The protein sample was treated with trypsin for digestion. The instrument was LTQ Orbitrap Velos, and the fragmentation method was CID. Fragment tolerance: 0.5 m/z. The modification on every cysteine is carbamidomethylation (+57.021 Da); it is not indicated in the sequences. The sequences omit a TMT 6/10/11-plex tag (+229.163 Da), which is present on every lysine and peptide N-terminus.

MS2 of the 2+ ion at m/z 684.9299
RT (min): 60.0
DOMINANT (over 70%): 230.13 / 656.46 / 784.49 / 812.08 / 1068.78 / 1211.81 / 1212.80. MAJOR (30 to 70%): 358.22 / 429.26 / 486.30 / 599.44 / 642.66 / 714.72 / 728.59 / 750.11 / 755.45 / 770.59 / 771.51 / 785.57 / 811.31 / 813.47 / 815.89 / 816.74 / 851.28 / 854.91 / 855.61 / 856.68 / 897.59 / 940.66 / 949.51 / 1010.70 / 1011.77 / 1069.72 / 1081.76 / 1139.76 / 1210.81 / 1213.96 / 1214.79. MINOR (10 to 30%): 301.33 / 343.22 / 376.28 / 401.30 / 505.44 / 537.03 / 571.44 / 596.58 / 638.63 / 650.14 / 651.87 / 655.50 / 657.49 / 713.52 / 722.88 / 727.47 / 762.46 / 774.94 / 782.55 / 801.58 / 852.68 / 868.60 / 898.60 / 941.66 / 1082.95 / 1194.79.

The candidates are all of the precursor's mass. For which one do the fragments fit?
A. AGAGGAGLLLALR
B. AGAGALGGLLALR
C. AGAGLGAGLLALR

AGAGLGAGLLALR, listed as C. Matched ions (b and y): 13 for A, 15 for B and 18 for C.

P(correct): 0.99
Fragment ions:
y6	642.66
y7 +A	713.52
y8 +G	770.59
y10 +GL	940.66
y11 +A	1011.77
y12 +G	1068.78
b1 +A	301.33
b2 +G	358.22
b3 +A	429.26
b4 +G	486.30
b5 +L	599.44
b6 +G	656.46
b7 +A	727.47
b8 +G	784.49
b9 +L	897.59
b10 +L	1010.70
b11 +A	1081.76
b12 +L	1194.79
a3	401.30
a5	571.44
b6 isotope	657.49
y8 isotope	771.51
b8 isotope	785.57
b9 isotope	898.60
y10 isotope	941.66
y12 isotope	1069.72
b11 isotope	1082.95